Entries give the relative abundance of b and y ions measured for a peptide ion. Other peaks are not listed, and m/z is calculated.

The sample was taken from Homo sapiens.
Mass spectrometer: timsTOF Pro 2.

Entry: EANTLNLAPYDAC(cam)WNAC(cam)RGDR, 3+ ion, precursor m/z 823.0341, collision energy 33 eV
315.130 450 b3+
347.167 347 y3+
416.178 301 b4+
424.693 504 y7++
517.733 391 y8++
529.262 617 b5+
633.267 441 y10++
643.305 248 b6+
690.780 211 y11++
734.336 423 y6+
756.389 216 b7+
820.838 779 y13++
827.426 216 b8+
848.379 369 y7+
856.357 868 y14++
912.899 508 y15++
969.920 999 y16++
1026.462 819 y17++
1076.986 612 y18++
1134.008 378 y19++
1146.992 207 b20++
1169.526 140 y20++

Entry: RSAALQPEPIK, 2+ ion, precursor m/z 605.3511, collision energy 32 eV
260.197 163 y2+
357.250 708 y3+
386.215 305 b4+
486.292 267 y4+
499.299 298 b5+
583.345 406 y5+
627.357 999 b6+
724.410 201 b7+
853.453 677 b8+
895.525 118 y8+
950.505 212 b9+
1063.589 184 b10+

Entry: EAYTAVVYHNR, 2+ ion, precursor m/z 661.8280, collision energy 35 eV
289.162 235 y2+
364.150 219 b3+
426.221 821 y3+
465.198 394 b4+
536.235 235 b5+
589.284 804 y4+
635.304 195 b6+
688.353 763 y5+
787.421 703 y6+
858.458 861 y7+
959.506 999 y8+
1034.494 286 b9+
1122.569 198 y9+

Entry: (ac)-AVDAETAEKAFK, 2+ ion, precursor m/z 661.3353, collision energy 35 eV
213.123 232 b2+
294.181 372 y2+
328.150 280 b3+
365.218 386 y3+
399.187 439 b4+
493.313 140 y4+
528.230 526 b5+
622.356 348 y5+
629.278 246 b6+
693.393 999 y6+
700.315 125 b7+
794.441 512 y7+
923.483 304 y8+
994.520 275 y9+
1028.490 222 b10+
1109.547 603 y10+
1175.558 125 b11+
1208.616 174 y11+

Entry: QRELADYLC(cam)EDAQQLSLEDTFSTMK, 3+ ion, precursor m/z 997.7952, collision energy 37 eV
278.153 793 y2+
466.233 854 y4+
527.294 420 b4+
575.271 770 b9++
598.331 679 b5+
613.301 442 y5+
639.793 412 b10++
697.306 785 b11++
700.342 709 y12++
713.358 381 b6+
714.349 480 y6+
732.825 633 b12++
764.372 175 y13++
796.854 587 b13++
829.376 488 y7+
860.883 785 b14++
876.421 450 b7+
917.425 709 b15++
921.925 442 y16++
958.419 999 y8+
960.941 587 b16++
989.505 381 b8+
1001.940 564 y17++
1071.503 343 y9+
1082.005 846 b18++
1139.518 770 b19++
1140.014 328 y19++
1158.535 435 y10+
1263.576 404 b21++
1271.619 69 y11+
1278.578 534 b10+
1307.092 420 b22++
1399.677 465 y12+
1464.642 191 b12+
1592.701 397 b13+

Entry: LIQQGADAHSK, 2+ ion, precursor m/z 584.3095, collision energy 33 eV
227.175 321 b2+
371.204 321 y3+
442.241 250 y4+
483.293 999 b4+
557.268 214 y5+
685.326 317 y7+
726.378 134 b7+
813.385 143 y8+
941.444 85 y9+
1054.528 205 y10+

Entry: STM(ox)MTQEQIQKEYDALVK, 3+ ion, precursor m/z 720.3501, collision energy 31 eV
246.181 290 y2+
467.163 716 b4+
547.298 609 y9++
603.840 708 y10++
667.869 588 y11++
708.393 227 y6+
732.391 623 y12++
796.420 439 y13++
846.944 999 y14++
912.464 453 y15++
965.530 170 y8+
985.982 453 y16++

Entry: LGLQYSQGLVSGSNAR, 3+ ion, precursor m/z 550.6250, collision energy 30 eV
246.156 316 y2+
284.197 210 b3+
360.199 307 y3+
412.255 141 b4+
447.231 344 y4+
504.252 576 y5+
575.319 182 b5+
591.284 999 y6+
662.351 191 b6+
690.353 473 y7+
740.381 135 y14++
790.409 81 b7+
803.437 160 y8+
847.431 157 b8+
860.458 160 y9+
960.515 150 b9+
988.517 106 y10+
1075.549 128 y11+

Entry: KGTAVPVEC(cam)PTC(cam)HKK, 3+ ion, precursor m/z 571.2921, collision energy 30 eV
275.208 552 y2+
412.267 279 y3+
457.277 463 b5+
465.718 142 y7++
572.297 999 y4+
628.300 479 y10++
653.398 347 b7+
673.345 315 y5+
713.352 394 y12++
770.398 168 y6+
782.441 379 b8+
792.387 363 y14++
930.428 53 y7+
942.471 200 b9+
1059.471 342 y8+
1158.539 242 y9+
1255.592 95 y10+

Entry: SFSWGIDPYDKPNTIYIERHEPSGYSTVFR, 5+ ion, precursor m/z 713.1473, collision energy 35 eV
235.108 325 b2+
322.140 214 b3+
322.187 311 y2+
421.256 223 y3+
507.256 465 y9++
522.303 660 y4+
609.336 418 y5+
640.307 205 y11++
678.325 209 b6+
718.357 311 y12++
772.399 265 y6+
782.879 228 y13++
793.352 186 b7+
804.870 190 b14++
829.420 335 y7+
839.421 246 y14++
861.412 251 b15++
916.452 479 y8+
920.952 307 y15++
977.495 330 y16++
999.486 46 b17++
1013.505 256 y9+
1028.018 558 y17++
1053.468 321 b9+
1085.040 135 y18++
1133.566 999 y19++
1142.548 190 y10+
1197.614 479 y20++
1255.127 511 y21++
1279.607 418 y11+
1367.151 330 b23++
1385.185 469 y23++

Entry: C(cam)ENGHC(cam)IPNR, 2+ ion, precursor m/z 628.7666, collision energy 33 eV
290.081 723 b2+
386.215 999 y3+
404.123 942 b3+
461.145 799 b4+
499.299 323 y4+
598.204 409 b5+
659.329 628 y5+
758.234 266 b6+
796.388 837 y6+
853.410 171 y7+
871.319 542 b7+
967.453 342 y8+
1082.414 571 b9+

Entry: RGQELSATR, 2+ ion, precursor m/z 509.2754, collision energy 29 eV
342.188 637 b3+
347.204 452 y3+
434.236 486 y4+
471.231 280 b4+
547.320 506 y5+
584.315 999 b5+
671.347 575 b6+
676.362 253 y6+
742.384 828 b7+
804.421 356 y7+
843.432 233 b8+
861.442 540 y8+